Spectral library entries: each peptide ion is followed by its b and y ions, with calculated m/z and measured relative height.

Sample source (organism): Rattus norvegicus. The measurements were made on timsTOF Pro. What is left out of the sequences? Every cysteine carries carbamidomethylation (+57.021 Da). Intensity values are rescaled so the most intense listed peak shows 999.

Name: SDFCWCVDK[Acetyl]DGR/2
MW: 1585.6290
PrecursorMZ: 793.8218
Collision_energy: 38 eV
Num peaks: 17
232.140 197 y2
347.167 140 y3
350.135 431 b3
510.165 768 b4
517.273 262 y4
632.300 715 y5
696.245 315 b5
731.368 393 y6
856.275 343 b6
891.399 999 y7
955.344 137 b7
1070.371 178 b8
1077.478 537 y8
1237.509 175 y9
1240.476 94 b9
1355.503 97 b10
1384.577 144 y10

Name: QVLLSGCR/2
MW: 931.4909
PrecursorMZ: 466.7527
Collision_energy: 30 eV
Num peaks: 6
392.171 362 y3
479.203 999 y4
592.287 349 y5
705.371 459 y6
758.387 149 b7
804.440 110 y7

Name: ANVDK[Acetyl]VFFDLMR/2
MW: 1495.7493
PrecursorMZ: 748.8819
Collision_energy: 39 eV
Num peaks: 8
400.183 771 b4
419.243 571 y3
681.339 276 y5
828.407 999 y6
927.476 685 y7
963.493 628 b8
1212.608 628 y9
1311.677 428 y10

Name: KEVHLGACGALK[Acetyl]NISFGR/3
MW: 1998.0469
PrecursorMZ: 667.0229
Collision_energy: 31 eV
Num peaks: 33
347.188 651 y6(2+)
357.213 593 b3
379.209 436 y3
432.240 401 y7(2+)
466.241 575 y4
476.737 656 b9(2+)
488.782 470 y8(2+)
494.272 552 b4
512.256 720 b10(2+)
568.798 970 b11(2+)
579.325 784 y5
607.356 372 b5
632.827 354 y11(2+)
653.850 563 b12(2+)
668.346 290 y12(2+)
693.368 656 y6
696.856 494 y13(2+)
710.872 999 b13(2+)
735.415 407 b7
753.398 378 y14(2+)
767.414 819 b14(2+)
810.930 546 b15(2+)
821.928 441 y15(2+)
863.473 801 y7
871.462 407 y16(2+)
895.445 354 b8
935.983 645 y17(2+)
952.467 290 b9
976.557 372 y8
1023.504 285 b10
1047.595 331 y9
1104.616 110 y10
1136.588 436 b11

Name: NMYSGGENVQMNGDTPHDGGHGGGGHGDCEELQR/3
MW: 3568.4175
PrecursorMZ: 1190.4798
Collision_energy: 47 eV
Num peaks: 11
409.154 219 b3
496.186 816 b4
545.304 901 y4
674.347 804 y5
811.840 926 y16(2+)
834.377 268 y6
952.383 926 b9
1006.426 634 y8
1036.933 719 y20(2+)
1185.467 999 b24(2+)
1371.571 585 y13

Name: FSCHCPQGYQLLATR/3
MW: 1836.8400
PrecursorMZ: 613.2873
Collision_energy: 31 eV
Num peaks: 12
347.204 271 y3
460.288 999 y4
573.372 519 y5
689.787 329 b11(2+)
692.228 352 b5
701.430 751 y6
845.893 393 y14(2+)
864.494 266 y7
917.339 208 b7
921.515 266 y8
974.361 69 b8
1137.424 208 b9

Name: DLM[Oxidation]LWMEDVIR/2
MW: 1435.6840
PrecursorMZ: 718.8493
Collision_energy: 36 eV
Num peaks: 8
489.238 670 b4
502.298 999 y4
631.341 618 y5
675.317 329 b5
762.381 880 y6
948.461 986 y7
1061.545 907 y8
1208.580 762 y9

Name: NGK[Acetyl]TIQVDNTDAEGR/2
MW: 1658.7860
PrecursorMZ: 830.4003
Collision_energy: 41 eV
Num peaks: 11
342.177 818 b3
432.220 575 y4
547.247 626 y5
648.295 555 y6
762.338 797 y7
877.365 979 y8
976.433 696 y9
1104.492 999 y10
1217.576 454 y11
1318.623 555 y12
1545.750 353 y14

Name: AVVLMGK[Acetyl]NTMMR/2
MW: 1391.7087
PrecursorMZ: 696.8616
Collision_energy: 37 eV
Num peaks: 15
270.181 664 b3
306.159 455 y2
383.265 480 b4
437.200 519 y3
514.306 303 b5
538.248 272 y4
571.327 430 b6
652.291 335 y5
741.433 234 b7
822.396 139 y6
855.476 360 b8
879.418 999 y7
1010.458 600 y8
1123.542 588 y9
1222.610 228 y10

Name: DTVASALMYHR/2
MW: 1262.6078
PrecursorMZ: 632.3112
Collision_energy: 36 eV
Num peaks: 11
387.187 960 b4
474.219 615 b5
475.241 909 y3
606.282 602 y4
658.341 435 b7
719.366 128 y5
789.381 423 b8
790.403 999 y6
877.435 563 y7
948.472 640 y8
1047.540 551 y9

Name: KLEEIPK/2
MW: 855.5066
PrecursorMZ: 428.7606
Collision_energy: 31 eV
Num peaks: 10
242.186 174 b2
244.166 597 y2
357.250 212 y3
371.229 890 b3
486.292 206 y4
500.271 614 b4
613.356 918 b5
615.335 413 y5
710.408 174 b6
728.419 999 y6

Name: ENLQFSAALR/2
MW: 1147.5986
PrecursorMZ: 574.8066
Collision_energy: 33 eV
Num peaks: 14
244.093 272 b2
288.203 166 y2
357.177 205 b3
359.240 273 y3
430.277 240 y4
485.235 80 b4
517.309 549 y5
632.304 102 b5
664.378 999 y6
719.336 80 b6
790.373 61 b7
792.436 713 y7
905.520 350 y8
1019.563 100 y9

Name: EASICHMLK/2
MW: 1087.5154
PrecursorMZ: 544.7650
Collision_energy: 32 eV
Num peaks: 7
528.296 999 y4
688.327 804 y5
801.411 877 y6
829.333 755 b7
888.443 597 y7
942.417 500 b8
959.480 828 y8

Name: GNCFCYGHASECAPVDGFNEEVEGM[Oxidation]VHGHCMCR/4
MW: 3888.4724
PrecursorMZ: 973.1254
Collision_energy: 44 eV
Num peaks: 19
639.201 891 b5
642.232 999 b11(2+)
722.247 734 b12(2+)
744.802 855 y12(2+)
757.766 782 b13(2+)
802.265 445 b6
806.292 891 b14(2+)
930.866 710 y15(2+)
996.345 626 b8
1004.400 770 y16(2+)
1032.911 795 y17(2+)
1090.424 674 y18(2+)
1139.958 999 y19(2+)
1154.414 879 b10
1188.485 975 y20(2+)
1260.485 698 y10
1283.457 698 b11
1389.528 433 y11
1514.525 795 b13